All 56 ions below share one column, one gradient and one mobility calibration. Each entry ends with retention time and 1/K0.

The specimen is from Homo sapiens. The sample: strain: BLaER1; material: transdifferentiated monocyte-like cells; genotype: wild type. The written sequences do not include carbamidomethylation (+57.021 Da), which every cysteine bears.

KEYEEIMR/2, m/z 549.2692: 15.0 min, 1/K0 0.892
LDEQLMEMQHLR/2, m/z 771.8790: 51.1 min, 1/K0 1.065
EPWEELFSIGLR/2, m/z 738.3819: 89.7 min, 1/K0 1.011
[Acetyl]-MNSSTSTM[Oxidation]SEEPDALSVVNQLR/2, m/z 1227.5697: 82.8 min, 1/K0 1.315
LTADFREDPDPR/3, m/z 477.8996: 28.8 min, 1/K0 0.785
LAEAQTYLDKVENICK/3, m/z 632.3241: 63.7 min, 1/K0 0.883
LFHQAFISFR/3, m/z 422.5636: 59.3 min, 1/K0 0.759
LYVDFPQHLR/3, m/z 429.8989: 54.5 min, 1/K0 0.757
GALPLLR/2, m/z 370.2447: 46.2 min, 1/K0 0.735
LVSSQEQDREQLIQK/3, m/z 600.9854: 21.0 min, 1/K0 0.834
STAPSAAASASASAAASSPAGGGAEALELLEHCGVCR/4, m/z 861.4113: 76.4 min, 1/K0 1.132
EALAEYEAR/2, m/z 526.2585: 21.0 min, 1/K0 0.881
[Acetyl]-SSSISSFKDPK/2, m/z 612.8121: 21.6 min, 1/K0 0.934
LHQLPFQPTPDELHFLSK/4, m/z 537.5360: 73.3 min, 1/K0 0.828
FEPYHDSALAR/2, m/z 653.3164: 25.1 min, 1/K0 0.959
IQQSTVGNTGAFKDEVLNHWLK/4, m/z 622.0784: 70.0 min, 1/K0 0.906
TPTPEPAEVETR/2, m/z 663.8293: 21.4 min, 1/K0 0.948
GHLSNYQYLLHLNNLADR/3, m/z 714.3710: 65.5 min, 1/K0 0.918
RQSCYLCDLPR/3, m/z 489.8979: 35.3 min, 1/K0 0.778
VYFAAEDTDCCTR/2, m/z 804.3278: 32.9 min, 1/K0 1.019
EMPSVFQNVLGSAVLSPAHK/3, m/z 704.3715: 83.8 min, 1/K0 0.954
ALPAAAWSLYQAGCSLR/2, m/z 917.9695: 80.5 min, 1/K0 1.125
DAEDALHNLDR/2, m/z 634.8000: 34.8 min, 1/K0 0.946
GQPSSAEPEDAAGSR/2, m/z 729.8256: 8.8 min, 1/K0 0.979
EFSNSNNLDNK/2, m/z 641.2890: 11.4 min, 1/K0 0.933
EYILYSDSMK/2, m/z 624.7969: 47.5 min, 1/K0 0.954
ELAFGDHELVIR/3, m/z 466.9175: 60.5 min, 1/K0 0.814
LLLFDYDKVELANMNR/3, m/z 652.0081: 79.3 min, 1/K0 0.908
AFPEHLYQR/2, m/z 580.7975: 26.8 min, 1/K0 0.926
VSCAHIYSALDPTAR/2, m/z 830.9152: 42.4 min, 1/K0 1.047
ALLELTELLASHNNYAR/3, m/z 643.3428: 81.9 min, 1/K0 0.916
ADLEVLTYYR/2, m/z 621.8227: 65.3 min, 1/K0 0.928
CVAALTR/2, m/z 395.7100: 12.4 min, 1/K0 0.737
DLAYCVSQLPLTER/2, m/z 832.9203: 73.8 min, 1/K0 1.070
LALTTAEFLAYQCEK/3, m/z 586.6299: 74.3 min, 1/K0 0.894
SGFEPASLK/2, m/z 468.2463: 28.8 min, 1/K0 0.810
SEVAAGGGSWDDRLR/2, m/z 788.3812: 32.6 min, 1/K0 1.097
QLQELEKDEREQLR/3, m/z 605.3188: 25.8 min, 1/K0 0.859
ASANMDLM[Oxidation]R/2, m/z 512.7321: 14.4 min, 1/K0 0.825
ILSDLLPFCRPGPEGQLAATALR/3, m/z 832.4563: 83.3 min, 1/K0 0.939
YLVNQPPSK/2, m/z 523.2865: 17.9 min, 1/K0 0.853
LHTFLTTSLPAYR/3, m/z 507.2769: 61.7 min, 1/K0 0.774
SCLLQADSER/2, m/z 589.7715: 21.8 min, 1/K0 0.883
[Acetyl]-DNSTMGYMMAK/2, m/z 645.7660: 46.1 min, 1/K0 0.934
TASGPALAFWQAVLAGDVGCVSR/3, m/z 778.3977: 80.7 min, 1/K0 0.965
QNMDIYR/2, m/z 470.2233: 19.4 min, 1/K0 0.816
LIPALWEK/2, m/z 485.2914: 63.4 min, 1/K0 0.823
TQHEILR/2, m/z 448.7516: 6.9 min, 1/K0 0.807
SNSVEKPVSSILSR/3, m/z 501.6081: 36.1 min, 1/K0 0.742
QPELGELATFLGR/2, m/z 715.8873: 84.2 min, 1/K0 0.985
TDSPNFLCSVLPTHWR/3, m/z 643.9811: 80.7 min, 1/K0 0.907
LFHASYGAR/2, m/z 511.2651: 14.5 min, 1/K0 0.877
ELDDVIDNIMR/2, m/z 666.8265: 80.6 min, 1/K0 0.923
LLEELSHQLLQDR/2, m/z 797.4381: 69.8 min, 1/K0 1.093
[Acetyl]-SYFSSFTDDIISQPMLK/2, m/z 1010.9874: 89.9 min, 1/K0 1.192
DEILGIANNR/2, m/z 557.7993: 43.9 min, 1/K0 0.887